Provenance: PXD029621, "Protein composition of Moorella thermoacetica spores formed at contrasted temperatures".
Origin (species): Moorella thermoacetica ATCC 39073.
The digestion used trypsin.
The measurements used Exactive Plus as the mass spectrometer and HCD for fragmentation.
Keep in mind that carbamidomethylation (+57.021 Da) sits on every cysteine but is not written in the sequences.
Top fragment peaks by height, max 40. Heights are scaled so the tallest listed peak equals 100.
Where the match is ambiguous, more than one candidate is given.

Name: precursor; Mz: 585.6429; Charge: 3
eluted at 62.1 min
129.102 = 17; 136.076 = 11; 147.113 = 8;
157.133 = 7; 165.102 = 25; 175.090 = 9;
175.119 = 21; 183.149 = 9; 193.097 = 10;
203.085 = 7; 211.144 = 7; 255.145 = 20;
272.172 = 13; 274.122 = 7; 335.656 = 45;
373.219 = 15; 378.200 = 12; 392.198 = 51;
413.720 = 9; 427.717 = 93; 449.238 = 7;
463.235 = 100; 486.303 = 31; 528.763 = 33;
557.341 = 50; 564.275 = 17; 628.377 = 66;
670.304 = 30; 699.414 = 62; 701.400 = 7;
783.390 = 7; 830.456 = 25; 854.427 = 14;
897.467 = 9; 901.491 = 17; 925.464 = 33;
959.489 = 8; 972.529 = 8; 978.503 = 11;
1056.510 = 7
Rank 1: NFRHDLAAMAAAITPR
Estimated confidence: firm
PTMs: none | Precursor error: +1.3 ppm | Intensity explained: 81%
Fragment ions: 175.119 = y1 +R; 272.172 = y2 +P; 373.219 = y3 +T; 486.303 = y4 +I; 557.341 = y5 +A; 628.377 = y6 +A; 699.414 = y7 +A; 830.456 = y8 +M; 901.491 = y9 +A; 972.529 = y10 +A; 670.304 = b5; 335.656 = b5²⁺; 783.390 = b6 +L; 392.198 = b6²⁺; 854.427 = b7 +A; 427.717 = b7²⁺; 925.464 = b8 +A; 463.235 = b8²⁺; 1056.510 = b9 +M; 564.275 = b10²⁺ +A; 255.145 = y2-NH3; 897.467 = a8; 175.090 = int. AM-CO; 203.085 = int. AM; 274.122 = int. AAM